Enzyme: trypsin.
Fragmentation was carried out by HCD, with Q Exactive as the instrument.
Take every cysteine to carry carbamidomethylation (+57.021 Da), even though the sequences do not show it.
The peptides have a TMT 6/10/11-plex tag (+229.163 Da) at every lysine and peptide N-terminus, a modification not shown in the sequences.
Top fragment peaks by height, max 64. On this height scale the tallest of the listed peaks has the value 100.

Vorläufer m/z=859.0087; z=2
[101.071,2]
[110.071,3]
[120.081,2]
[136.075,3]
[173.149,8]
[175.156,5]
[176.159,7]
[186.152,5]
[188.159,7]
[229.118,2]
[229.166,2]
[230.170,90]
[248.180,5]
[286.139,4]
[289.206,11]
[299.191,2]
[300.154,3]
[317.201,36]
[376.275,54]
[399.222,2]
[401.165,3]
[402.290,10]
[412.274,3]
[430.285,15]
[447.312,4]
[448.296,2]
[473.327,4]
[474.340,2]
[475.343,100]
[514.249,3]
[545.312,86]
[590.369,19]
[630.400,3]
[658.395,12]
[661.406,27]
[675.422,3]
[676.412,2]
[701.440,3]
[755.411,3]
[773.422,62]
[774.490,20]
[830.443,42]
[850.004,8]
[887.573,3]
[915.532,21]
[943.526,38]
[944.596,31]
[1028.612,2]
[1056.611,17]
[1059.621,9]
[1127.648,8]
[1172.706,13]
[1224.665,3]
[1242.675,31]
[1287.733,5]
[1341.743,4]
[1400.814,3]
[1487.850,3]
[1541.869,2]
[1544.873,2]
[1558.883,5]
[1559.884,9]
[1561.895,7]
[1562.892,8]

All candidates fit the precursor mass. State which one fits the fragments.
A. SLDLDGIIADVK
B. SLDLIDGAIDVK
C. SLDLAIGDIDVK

Chosen: A (SLDLDGIIADVK). Matched b and y ions stand at 22 for A, 16 for B and 14 for C.

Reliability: high, 99%
Fragment annotation: int LD (229.118) | cleaved tag (230.170) | int LDG (286.139) | a1 (289.206) | int IAD (300.154) | b1 (317.201) | y1 (376.275) | int LDGI (399.222) | int DLDG (401.165) | a2 (402.290) | b2-H2O (412.274) | b2 (430.285) | y2 (475.343) | b3 (545.312) | y3 (590.369) | a4 (630.400) | b4 (658.395) | y4 (661.406) | b5-H2O (755.411) | b5 (773.422) | y5 (774.490) | b6 (830.443) | precursor-H2O 2+ (850.004) | y6 (887.573) | a7 (915.532) | b7 (943.526) | y7 (944.596) | a8 (1028.612) | b8 (1056.611) | y8 (1059.621) | b9 (1127.648) | y9 (1172.706) | b10-H2O (1224.665) | b10 (1242.675) | y10 (1287.733) | b11 (1341.743) | y11 (1400.814)